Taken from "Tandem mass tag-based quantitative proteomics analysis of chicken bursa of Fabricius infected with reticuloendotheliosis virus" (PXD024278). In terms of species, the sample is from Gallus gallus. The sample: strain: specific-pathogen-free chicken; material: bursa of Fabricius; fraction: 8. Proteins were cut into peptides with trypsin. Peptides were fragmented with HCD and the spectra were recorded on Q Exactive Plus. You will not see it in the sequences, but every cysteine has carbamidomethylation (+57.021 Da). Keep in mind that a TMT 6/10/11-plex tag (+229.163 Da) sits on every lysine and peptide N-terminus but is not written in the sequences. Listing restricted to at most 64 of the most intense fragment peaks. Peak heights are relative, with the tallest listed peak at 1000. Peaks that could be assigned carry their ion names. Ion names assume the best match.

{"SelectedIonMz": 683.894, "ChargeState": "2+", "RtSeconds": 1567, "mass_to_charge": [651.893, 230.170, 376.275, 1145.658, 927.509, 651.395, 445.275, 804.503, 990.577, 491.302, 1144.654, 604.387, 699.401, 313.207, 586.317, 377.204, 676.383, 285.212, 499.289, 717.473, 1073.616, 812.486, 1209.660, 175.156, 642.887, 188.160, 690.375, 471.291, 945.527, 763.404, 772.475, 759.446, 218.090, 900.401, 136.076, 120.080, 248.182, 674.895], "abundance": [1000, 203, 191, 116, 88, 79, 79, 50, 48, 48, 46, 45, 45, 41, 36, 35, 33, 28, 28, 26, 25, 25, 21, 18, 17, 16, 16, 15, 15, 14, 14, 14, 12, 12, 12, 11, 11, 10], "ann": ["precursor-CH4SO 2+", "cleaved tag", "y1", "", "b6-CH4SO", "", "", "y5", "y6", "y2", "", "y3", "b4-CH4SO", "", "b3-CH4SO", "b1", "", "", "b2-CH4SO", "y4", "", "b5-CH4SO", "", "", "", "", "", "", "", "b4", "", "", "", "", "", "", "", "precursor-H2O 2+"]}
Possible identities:
1) M(ox)WSIIDK, 99%
Molecular formula: C57[13C]8H105N11[15N]2O16S
Intensity explained: 74%
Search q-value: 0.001
Organism: Gallus gallus
Residues the ladder does not order: none